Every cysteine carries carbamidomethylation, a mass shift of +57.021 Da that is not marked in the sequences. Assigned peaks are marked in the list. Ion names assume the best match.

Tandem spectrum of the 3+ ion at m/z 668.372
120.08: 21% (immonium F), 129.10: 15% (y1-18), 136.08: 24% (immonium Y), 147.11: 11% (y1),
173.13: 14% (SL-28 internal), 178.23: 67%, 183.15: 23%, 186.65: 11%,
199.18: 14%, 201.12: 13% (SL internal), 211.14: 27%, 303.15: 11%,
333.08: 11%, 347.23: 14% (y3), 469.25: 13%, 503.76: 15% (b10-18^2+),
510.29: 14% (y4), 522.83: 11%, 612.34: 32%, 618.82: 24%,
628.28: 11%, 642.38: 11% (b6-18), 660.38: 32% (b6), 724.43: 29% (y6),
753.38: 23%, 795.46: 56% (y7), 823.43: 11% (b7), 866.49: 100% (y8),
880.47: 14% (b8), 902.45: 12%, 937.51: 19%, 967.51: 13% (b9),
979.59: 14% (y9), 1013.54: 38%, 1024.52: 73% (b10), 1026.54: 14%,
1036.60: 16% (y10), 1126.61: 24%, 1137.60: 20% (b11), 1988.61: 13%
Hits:
1) RIGVFSYGSGLAATLYSLK, probability 99%
Formula: C93H147N23O26
Calculated mass: 2002.0888 Da
Share of listed intensity explained: 57%
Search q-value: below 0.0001
Stretches of unproven order: R1-S6, T14-L15, S17-L18

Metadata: Proteolysis was carried out with trypsin. Precursors were fragmented using HCD; instrument: Orbitrap Fusion Lumos.